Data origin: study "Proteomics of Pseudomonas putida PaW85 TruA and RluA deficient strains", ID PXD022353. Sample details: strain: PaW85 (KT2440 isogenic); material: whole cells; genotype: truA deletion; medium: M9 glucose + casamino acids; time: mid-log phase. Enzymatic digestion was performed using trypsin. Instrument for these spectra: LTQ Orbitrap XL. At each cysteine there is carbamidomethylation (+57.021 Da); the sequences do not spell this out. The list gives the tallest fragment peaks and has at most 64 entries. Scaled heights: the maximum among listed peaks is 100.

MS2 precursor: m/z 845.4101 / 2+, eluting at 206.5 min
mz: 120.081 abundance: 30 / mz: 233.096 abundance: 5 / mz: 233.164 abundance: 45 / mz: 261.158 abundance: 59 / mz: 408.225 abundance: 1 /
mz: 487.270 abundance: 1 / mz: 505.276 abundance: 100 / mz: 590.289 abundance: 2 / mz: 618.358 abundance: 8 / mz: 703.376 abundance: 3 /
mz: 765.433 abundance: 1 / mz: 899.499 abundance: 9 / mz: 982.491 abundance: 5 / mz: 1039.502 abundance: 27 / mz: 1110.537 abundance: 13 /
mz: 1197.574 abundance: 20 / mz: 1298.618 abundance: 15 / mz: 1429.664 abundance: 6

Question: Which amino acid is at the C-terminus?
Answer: K, lysine.

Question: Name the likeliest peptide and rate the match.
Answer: FLMTSAGGCFLPFGGK
Reliability: 99%
Not ruled out: n/a

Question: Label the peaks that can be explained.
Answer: 120.081 is F immonium | 233.096 is internal MT | 233.164 is a2 | 261.158 is b2 | 408.225 is y4 | 505.276 is y5 | 590.289 is y12-18(2+) | 618.358 is y6 | 765.433 is y7 | 982.491 is y9 | 1039.502 is y10 | 1110.537 is y11 | 1197.574 is y12 | 1298.618 is y13 | 1429.664 is b13

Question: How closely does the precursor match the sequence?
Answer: The theoretical m/z is 845.4100, which gives an error of +0.1 ppm.

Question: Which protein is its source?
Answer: Uncharacterized protein (PP_2294, Q88KJ6), residues 125 to 140.

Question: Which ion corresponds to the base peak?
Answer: Peak at m/z 505.276, assigned y5: the last 5 residues (PFGGK), charge 1+.